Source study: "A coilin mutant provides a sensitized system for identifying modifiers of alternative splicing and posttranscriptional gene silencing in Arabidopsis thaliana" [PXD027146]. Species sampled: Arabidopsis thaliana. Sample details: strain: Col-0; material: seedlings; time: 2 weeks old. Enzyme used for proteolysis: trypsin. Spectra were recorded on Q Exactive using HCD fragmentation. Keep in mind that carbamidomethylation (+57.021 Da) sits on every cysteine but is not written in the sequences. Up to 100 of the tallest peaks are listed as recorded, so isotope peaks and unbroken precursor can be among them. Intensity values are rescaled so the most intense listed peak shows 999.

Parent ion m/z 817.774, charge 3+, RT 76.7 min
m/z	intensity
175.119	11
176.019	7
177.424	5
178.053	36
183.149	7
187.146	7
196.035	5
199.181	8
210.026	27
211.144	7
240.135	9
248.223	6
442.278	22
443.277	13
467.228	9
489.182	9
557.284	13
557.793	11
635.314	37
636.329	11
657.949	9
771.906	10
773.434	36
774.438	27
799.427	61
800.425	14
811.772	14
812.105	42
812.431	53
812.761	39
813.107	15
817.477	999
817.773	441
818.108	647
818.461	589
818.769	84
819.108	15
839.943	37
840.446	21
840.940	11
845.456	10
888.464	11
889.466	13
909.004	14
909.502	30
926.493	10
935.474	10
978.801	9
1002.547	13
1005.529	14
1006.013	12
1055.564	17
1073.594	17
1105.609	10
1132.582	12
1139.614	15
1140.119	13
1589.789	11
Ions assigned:
y1 +R 175.119
y4 +PIG 442.278
y7 +SMI 773.434
y17²⁺ 909.004
b5 635.314
b7 +PL 845.456
b15²⁺ 839.943
b18²⁺ +SMI 1005.529
b10-H2O²⁺ 557.284
precursor-H2O³⁺ 811.772
precursor-NH3³⁺ 812.105
precursor³⁺ 817.773
y4 M+1 443.277
y7 M+1 774.438
precursor³⁺ M+1 818.108
b15²⁺ M+1 840.446
b15²⁺ M+2 840.940
y17²⁺ M+1 909.502
Putative peptide: RSVYEPLQTGLIAIDSMIPIGR plus a sodium ion in place of a proton (+21.982 Da), site not determined, 40%
Precursor neutral mass: 2450.300 Da